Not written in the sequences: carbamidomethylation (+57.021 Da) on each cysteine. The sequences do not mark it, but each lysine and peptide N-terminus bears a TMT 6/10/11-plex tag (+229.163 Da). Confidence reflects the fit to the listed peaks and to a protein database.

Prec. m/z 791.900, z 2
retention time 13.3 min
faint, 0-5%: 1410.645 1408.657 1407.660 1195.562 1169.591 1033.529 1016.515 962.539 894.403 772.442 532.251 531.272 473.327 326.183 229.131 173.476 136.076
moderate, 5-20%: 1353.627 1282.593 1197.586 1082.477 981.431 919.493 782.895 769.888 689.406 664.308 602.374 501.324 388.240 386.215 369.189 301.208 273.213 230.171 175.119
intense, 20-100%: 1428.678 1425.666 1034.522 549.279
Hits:
* ASLTSTEDYPGGR | very high, 99%
Modifications: only the fixed ones | Elemental formula: C64[13C]4H108N17[15N]O25 | Calculated mass: 1581.7838 Da | Intensity explained: 80% | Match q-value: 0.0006 | From protein: Pherophorin domain-containing protein (CHLRE_02g095095v5, A0A2K3E1Q2) | Location: 61-73 | Organism: Chlamydomonas reinhardtii | Observed mass: 1581.785 Da | Stretches of unproven order: T6-E7, P10-G12
Peaks accounted for:
  136.076 Y immonium
  175.119 y1
  230.171 whole tag
  273.213 a1
  301.208 b1
  369.189 y4-NH3
  386.215 y4
  388.240 b2
  473.327 a3
  501.324 b3
  532.251 y5-NH3
  549.279 y5
  602.374 b4
  664.308 y6
  689.406 b5
  772.442 b6-H2O
  782.895 prec-H2O^2
  894.403 y8
  919.493 b7
  981.431 y9
  1016.515 b8-H2O
  1034.522 b8
  1082.477 y10
  1169.591 a9
  1195.562 y11
  1197.586 b9
  1282.593 y12

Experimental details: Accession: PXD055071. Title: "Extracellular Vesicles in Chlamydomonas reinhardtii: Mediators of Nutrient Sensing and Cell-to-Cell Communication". The sample analysed here came from Chlamydomonas reinhardtii. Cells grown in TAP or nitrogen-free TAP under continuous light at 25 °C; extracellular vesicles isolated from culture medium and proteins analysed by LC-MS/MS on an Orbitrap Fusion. The sample: material: extracellular vesicles from culture medium. The proteins had been digested by trypsin. Spectra were acquired by HCD fragmentation; the instrument was Orbitrap Fusion.